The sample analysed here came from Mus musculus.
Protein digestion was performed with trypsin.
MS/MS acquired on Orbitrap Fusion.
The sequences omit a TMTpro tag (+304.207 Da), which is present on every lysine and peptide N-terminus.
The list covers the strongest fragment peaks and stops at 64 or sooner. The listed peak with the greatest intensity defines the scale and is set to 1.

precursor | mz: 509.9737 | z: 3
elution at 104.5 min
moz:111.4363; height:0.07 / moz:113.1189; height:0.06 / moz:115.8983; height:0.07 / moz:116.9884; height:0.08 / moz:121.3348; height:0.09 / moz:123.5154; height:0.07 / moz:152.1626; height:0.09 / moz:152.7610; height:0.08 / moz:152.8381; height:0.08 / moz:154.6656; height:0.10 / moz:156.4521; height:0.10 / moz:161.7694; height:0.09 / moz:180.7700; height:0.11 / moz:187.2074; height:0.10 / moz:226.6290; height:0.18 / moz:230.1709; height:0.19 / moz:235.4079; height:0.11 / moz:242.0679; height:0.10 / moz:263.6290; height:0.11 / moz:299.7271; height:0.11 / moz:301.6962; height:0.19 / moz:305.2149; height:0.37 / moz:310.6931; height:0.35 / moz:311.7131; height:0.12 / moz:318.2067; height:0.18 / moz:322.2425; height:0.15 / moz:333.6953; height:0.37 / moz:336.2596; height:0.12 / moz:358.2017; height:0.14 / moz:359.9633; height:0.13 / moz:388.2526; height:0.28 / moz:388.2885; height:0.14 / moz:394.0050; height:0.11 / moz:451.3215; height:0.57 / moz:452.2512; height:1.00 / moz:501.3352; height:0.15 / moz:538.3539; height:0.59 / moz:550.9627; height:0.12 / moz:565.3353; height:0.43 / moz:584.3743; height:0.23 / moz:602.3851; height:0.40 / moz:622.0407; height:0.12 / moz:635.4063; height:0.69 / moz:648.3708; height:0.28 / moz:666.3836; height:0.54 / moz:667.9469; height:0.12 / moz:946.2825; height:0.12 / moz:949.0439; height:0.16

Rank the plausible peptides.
{"M[+15.9949]LTINPSK": "99%"}

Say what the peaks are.
m/z 451.3215: y1
m/z 538.3539: y2
m/z 635.4063: y3
m/z 318.2067: y3^2
m/z 452.2512: b1
m/z 565.3353: b2
m/z 666.3836: b3
m/z 501.3352: b2-CH4SO
m/z 602.3851: b3-CH4SO
m/z 648.3708: b3-H2O
m/z 305.2149: cleaved tag